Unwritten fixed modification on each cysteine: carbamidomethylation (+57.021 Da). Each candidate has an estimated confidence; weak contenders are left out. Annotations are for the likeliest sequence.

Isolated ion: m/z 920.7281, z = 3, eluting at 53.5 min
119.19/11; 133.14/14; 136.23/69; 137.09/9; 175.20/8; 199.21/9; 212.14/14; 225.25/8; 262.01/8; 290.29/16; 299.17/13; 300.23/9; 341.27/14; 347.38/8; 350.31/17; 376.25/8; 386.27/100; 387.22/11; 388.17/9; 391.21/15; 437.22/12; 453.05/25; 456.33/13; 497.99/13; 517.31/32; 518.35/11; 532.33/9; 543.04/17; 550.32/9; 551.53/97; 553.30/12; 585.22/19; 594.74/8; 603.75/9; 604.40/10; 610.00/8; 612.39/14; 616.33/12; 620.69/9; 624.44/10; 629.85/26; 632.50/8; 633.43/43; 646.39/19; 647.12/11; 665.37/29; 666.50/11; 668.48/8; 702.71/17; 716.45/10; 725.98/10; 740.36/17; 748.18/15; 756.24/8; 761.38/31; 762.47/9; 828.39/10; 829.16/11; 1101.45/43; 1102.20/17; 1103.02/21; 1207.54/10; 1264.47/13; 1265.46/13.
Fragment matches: [(136.23, "Y immonium"), (175.20, "y1"), (350.31, "b3"), (386.27, "y3"), (387.22, "y3 isotope"), (437.22, "b4"), (517.31, "y4"), (518.35, "y4 isotope"), (532.33, "b5-H2O"), (550.32, "b5"), (551.53, "y9^2+"), (553.30, "b9^2+"), (603.75, "b10^2+"), (646.39, "y5"), (665.37, "b6"), (666.50, "b6 isotope"), (761.38, "y6"), (762.47, "y6 isotope"), (1101.45, "y9"), (1264.47, "y10"), (1265.46, "y10 isotope")]
Call: IVHSLDYYNTCEYPNEDEMPNR selected as M+1
Estimated probability: 80%
Competing matches: IVHSLDYYN[Deamidated]TCEYPNEDEMPNR, 5%
Species: Mus musculus
Precursor neutral mass: 2759.162 Da (M+1 peak)

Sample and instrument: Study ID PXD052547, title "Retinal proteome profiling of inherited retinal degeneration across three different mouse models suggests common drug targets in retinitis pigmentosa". The biological source of the sample is Mus musculus. Experimental condition: material: retina; genotype: RhoP23H/WT heterozygous; health: retinitis pigmentosa model (autosomal dominant). Cleavage enzyme: trypsin. The fragmentation method was HCD, and the measurements were made on Orbitrap Fusion Lumos. Low-resolution MS/MS; allow 0.5 m/z on fragment masses.